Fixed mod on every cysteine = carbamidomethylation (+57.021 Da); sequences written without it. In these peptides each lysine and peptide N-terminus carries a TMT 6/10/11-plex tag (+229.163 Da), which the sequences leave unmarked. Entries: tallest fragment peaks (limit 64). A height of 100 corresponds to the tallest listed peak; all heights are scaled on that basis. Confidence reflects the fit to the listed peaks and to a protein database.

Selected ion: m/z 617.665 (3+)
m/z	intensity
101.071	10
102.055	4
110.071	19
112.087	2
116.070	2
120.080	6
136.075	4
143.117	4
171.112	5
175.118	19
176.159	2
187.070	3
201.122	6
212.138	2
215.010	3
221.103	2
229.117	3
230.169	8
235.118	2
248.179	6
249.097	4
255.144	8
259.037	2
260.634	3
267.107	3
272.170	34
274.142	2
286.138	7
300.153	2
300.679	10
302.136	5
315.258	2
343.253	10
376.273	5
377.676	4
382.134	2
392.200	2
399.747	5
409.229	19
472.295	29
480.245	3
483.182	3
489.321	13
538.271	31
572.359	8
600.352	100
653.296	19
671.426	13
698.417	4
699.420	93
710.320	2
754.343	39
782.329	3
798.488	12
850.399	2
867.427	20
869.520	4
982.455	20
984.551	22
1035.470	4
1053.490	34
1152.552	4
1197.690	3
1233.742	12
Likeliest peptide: LEQVVADLTDEHPR (99%)
Mods: only the fixed ones; Molecular formula: C77[13C]4H132N21[15N]O27; Monoisotopic mass: 1849.9737 Da; Explained intensity: 86%; Cleavages seen: 13 of 13; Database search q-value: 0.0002; Protein match: KASH5-like coiled-coil domain-containing protein (NEMVEDRAFT_v1g207013, A7S590); Observed mass: 1849.973 Da; Residues the ladder does not order: none
Labelled peaks:
m/z 600.35: b(3)
m/z 699.42: b(4)
m/z 754.34: y(6)
m/z 272.17: y(2)
m/z 1053.49: y(9)
m/z 538.27: y(4)
m/z 472.30: b(2)
m/z 984.55: b(7)
m/z 867.43: y(7)
m/z 982.46: y(8)
m/z 110.07: immonium H
m/z 653.30: y(5)
m/z 409.23: y(3)
m/z 175.12: y(1)
m/z 671.43: a(4)
m/z 798.49: b(5)
m/z 343.25: b(1)
m/z 101.07: immonium Q
m/z 230.17: whole tag
m/z 255.14: y(2)-NH3
m/z 572.36: a(3)
m/z 286.14: int(VAD)
m/z 201.12: int(DL-CO)
m/z 171.11: int(VA)
m/z 377.68: y(6)^2
m/z 869.52: b(6)
m/z 102.06: immonium E
m/z 1152.55: y(10)
m/z 143.12: int(VA-CO)
m/z 249.10: int(EH-H2O)
m/z 187.07: int(AD)
m/z 267.11: int(EH)
m/z 229.12: int(DL)
m/z 483.18: int(TDEH)
m/z 260.63: y(4)-H2O^2
m/z 112.09: immonium R-NH3
m/z 315.26: a(1)
m/z 392.20: y(3)-NH3
m/z 235.12: int(HP)
m/z 850.40: y(7)-NH3
m/z 382.13: int(DEH)
m/z 300.15: int(ADL)

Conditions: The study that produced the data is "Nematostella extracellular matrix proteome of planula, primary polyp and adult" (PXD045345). In terms of species, the sample is from Nematostella vectensis. Conditions of this sample: material: decellularized mesoglea (extracellular matrix). Cleaved with trypsin. Analysis was carried out on Q Exactive.